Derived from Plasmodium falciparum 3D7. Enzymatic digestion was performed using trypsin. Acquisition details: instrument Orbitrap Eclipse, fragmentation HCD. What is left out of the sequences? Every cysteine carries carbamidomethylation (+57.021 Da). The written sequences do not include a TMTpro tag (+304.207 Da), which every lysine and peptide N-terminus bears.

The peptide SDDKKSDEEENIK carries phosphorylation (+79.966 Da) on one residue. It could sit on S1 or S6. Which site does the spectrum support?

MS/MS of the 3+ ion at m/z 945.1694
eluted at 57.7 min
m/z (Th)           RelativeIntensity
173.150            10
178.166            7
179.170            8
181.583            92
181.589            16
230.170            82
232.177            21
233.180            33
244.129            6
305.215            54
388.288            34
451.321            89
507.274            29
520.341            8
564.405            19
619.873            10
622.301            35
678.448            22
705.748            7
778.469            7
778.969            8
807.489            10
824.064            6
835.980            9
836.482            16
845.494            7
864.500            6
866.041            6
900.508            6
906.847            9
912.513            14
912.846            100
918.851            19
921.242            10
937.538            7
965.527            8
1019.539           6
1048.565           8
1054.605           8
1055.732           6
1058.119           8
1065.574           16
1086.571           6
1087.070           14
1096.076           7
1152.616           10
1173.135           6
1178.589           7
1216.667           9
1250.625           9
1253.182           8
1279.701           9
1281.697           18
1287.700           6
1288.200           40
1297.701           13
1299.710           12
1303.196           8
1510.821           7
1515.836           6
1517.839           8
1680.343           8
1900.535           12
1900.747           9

The modification is placed on S6, which gives SDDKKS(ph)DEEENIK. ion(s): b2 at 507.274, b3 at 622.301 and b4 at 1054.605 | fits: S6 | does not fit: S1.

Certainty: almost certain
Fragment matches:
y1	451.32
y2	564.41
y3	678.45
y4	807.49
y6	1065.57
b2	507.27
b3	622.30
b4	1054.61
b6-H3PO4^2	778.47
b7-H3PO4^2	835.98
b8-H3PO4^2	900.51
b11-H3PO4^2	1086.57
precursor-H3PO4^3	912.51
intact tag	305.22
b6-H3PO4^2 13C	778.97
b7-H3PO4^2 13C	836.48
b11-H3PO4^2 13C	1087.07